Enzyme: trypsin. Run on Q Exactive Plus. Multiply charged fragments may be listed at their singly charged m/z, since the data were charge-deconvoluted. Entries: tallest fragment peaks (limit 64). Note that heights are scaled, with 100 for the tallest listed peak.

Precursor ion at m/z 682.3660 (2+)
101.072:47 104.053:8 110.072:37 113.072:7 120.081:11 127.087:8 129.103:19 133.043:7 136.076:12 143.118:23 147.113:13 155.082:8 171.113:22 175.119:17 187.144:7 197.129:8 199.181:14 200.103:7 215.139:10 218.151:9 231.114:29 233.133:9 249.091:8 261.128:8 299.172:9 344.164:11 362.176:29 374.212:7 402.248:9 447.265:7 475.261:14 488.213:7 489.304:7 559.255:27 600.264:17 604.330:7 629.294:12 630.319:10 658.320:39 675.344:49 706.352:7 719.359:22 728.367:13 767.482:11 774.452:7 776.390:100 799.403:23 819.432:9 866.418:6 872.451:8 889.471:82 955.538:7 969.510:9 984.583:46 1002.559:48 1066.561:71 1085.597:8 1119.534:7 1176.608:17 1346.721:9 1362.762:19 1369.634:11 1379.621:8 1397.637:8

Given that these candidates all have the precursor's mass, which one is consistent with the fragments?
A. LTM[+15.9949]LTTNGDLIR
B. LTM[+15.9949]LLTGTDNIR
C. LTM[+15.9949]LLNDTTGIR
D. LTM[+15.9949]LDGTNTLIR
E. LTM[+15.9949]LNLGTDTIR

Pick B, LTM[+15.9949]LLTGTDNIR. Matched b and y fragment ions: 6 for A, 9 for B, 7 for C, 7 for D and 6 for E.

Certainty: 0.99
Annotation: 175.119: y1, 402.248: y3, 675.344: y6, 776.390: y7, 889.471: y8, 1002.559: y9, 215.139: b2, 362.176: b3, 475.261: b4, 658.320: y6-NH3, 872.451: y8-NH3, 1085.597: y10-CH4SO, 197.129: b2-H2O, 344.164: b3-H2O, 187.144: a2, 447.265: a4, 374.212: int. M[+15.9949]LL, 104.053: immonium M